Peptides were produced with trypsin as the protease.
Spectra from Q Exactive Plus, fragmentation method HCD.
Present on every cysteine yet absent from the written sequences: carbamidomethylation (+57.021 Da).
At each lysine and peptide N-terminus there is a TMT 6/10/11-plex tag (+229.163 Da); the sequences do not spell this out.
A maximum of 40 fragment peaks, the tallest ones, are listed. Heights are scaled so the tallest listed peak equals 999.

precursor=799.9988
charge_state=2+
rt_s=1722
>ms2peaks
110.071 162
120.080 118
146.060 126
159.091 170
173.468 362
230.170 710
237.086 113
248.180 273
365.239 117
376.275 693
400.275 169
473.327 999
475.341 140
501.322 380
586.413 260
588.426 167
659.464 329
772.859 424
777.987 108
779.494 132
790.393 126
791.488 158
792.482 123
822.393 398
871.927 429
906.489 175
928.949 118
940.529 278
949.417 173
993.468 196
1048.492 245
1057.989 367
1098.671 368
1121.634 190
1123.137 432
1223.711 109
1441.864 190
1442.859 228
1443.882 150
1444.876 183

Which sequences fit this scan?
GLTPNLDALVK
Estimated probability: 99%

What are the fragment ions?
- tag ion, 230.170
- y1, 376.275
- b2, 400.275
- a3, 473.327
- y2, 475.341
- b3, 501.322
- y3, 588.426
- y4, 659.464
- precursor-NH3^2, 791.488
- b7, 940.529
- y8, 1098.671
- b10, 1223.711

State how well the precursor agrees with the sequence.
theoretical_mz=799.9977; error=+1.3 ppm.

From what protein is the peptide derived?
Ectonucleotide pyrophosphatase/phosphodiesterase-like protein (CTHT_0014500, G0S1R1, Chaetomium thermophilum), residues 278 to 288.

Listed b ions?
b2, b3, b7 and b10.